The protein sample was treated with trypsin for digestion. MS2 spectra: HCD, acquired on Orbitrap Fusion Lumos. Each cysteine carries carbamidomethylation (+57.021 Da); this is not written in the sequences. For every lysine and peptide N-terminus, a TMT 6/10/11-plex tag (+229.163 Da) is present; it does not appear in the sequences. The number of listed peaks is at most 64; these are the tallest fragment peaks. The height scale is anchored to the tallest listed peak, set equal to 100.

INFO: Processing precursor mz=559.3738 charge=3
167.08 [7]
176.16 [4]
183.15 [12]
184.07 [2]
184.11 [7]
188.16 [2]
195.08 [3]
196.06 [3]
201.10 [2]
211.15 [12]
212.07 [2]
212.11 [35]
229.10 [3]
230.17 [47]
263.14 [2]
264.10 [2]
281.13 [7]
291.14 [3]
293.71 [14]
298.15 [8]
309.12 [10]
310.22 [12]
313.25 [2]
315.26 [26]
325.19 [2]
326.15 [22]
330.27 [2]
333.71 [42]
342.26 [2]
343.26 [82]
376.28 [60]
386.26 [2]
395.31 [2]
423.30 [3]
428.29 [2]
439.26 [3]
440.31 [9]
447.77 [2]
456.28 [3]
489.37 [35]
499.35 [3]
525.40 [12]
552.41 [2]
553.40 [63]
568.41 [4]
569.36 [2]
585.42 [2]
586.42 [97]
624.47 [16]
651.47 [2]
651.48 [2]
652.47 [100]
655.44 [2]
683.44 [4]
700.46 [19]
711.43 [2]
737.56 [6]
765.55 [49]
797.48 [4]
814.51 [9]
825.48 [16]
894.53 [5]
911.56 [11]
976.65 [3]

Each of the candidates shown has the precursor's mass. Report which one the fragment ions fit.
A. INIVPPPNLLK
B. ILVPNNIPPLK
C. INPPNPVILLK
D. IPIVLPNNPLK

The answer is D.

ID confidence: confident
Marked peaks:
int. PI-CO: 183.15
int. PN-CO: 184.11
int. NN-CO: 201.10
int. PI: 211.15
int. PN: 212.11
int. NN: 229.10
tag ion: 230.17
y3^2: 293.71
int. PIV: 310.22
a1: 315.26
int. LPN: 325.19
int. PNN: 326.15
b1: 343.26
y1: 376.28
int. PIVL: 423.30
b2: 440.31
y6-NH3^2: 447.77
y6^2: 456.28
y2: 489.37
a3: 525.40
b3: 553.40
y3-H2O: 568.41
y3: 586.42
a4: 624.47
b4: 652.47
y4-NH3: 683.44
y4: 700.46
a5: 737.56
b5: 765.55
y5-NH3: 797.48
y5: 814.51
y6-NH3: 894.53
y6: 911.56
b7: 976.65